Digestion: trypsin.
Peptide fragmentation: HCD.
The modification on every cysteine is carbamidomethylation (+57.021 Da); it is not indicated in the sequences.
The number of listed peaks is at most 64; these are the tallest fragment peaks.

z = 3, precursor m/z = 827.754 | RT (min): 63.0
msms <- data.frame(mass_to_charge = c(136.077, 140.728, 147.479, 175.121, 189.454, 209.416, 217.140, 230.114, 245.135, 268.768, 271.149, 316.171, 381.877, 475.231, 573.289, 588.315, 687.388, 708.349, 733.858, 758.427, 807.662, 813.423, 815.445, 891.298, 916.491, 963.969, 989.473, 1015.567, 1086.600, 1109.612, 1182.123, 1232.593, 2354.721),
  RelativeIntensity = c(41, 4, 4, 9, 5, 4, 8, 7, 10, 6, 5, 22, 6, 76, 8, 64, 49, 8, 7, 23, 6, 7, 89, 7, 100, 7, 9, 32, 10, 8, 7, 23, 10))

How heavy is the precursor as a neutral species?
(m/z − 1.00728) × 3 = 2480.240 Da.

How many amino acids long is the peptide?
Residues: 24.

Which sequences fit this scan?
MLAAWN(deam)GLMVSGYAVTGAVLGQDR
ID confidence: high
Alternatives: none close

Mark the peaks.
{"imm. Y": 136.077, "y1": 175.121, "a2": 217.140, "internal TGA": 230.114, "b2": 245.135, "b3": 316.171, "y4": 475.231, "b5": 573.289, "y5": 588.315, "y6": 687.388, "y7": 758.427, "y8": 815.445, "y9": 916.491, "b9": 989.473, "y10": 1015.567, "y11": 1086.600, "b12": 1232.593}

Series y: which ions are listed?
y1, y4, y5, y6, y7, y8, y9, y10 and y11.

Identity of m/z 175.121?
The peak at m/z 175.121 is y1: the last residue (R), charge 1+.

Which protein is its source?
Spermatogenesis-associated protein 20 (SPATA20, Q8TB22), residues 504 to 527.